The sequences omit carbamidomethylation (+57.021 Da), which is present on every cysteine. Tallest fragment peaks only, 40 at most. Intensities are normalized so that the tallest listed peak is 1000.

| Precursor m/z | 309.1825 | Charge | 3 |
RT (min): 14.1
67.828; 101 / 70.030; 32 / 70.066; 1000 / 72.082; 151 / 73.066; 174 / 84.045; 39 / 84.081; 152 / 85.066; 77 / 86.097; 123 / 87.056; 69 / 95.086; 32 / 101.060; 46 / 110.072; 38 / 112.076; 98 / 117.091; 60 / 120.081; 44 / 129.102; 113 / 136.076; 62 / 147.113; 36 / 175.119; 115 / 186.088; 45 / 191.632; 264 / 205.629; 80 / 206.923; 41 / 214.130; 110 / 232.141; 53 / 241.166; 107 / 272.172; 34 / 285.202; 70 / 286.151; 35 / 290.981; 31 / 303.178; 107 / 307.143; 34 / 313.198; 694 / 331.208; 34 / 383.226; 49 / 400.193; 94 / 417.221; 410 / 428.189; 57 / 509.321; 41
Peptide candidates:
  GRVPVNQR (prob. 99%)
Mods: none; Calculated mass: 924.5253 Da; Share of listed intensity explained: 61%; Bonds covered: 6 of 7; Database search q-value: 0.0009; Taxon: Pristionchus pacificus; Order not fixed by the main ion series: G1-R2
Fragment ions: 70.066 -> immonium P, 72.082 -> immonium V, 84.045 -> immonium Q-17, 87.056 -> immonium N, 175.119 -> y1, 205.629 -> b4^2, 214.130 -> b2, 285.202 -> a3, 286.151 -> y2-17, 303.178 -> y2, 313.198 -> b3, 400.193 -> y3-17, 417.221 -> y3, 509.321 -> b5

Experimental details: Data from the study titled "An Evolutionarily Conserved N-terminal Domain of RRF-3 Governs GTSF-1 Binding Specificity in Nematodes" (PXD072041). Species listed for the study: Caenorhabditis briggsae and Pristionchus pacificus. Recorded for this sample: material: whole animals (gravid adults); genotype: wild type; treatment: IgG control (rabbit IgG); time: adult; extract: immunoprecipitation. Enzymatic digestion was performed using trypsin. For these measurements the instrument was Q Exactive Plus and fragmentation was done by HCD.